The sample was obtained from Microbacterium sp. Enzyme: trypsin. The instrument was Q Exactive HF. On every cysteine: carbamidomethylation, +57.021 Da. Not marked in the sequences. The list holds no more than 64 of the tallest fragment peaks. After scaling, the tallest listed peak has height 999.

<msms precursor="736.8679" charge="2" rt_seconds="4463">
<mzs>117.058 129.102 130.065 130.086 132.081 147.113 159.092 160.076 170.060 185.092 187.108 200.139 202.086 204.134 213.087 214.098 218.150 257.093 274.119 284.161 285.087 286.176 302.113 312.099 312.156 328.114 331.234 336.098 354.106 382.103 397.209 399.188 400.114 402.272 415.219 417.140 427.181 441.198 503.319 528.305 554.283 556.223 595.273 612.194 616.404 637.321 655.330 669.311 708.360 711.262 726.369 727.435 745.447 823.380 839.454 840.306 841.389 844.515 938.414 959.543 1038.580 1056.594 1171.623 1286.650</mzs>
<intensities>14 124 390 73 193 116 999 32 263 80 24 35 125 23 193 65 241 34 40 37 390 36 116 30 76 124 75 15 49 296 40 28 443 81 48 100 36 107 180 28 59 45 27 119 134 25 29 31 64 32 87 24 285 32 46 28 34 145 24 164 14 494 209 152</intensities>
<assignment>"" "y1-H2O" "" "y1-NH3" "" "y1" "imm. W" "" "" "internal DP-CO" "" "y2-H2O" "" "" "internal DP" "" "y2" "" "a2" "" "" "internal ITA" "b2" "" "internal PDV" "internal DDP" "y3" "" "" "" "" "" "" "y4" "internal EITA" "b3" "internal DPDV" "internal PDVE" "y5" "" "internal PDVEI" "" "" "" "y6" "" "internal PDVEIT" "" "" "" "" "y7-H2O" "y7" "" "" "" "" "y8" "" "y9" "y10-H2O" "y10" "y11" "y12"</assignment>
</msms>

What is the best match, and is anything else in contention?
WDDPDVEITAIAK (99%)

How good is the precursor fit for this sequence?
The error is +1.2 ppm relative to the theoretical m/z of 736.8670.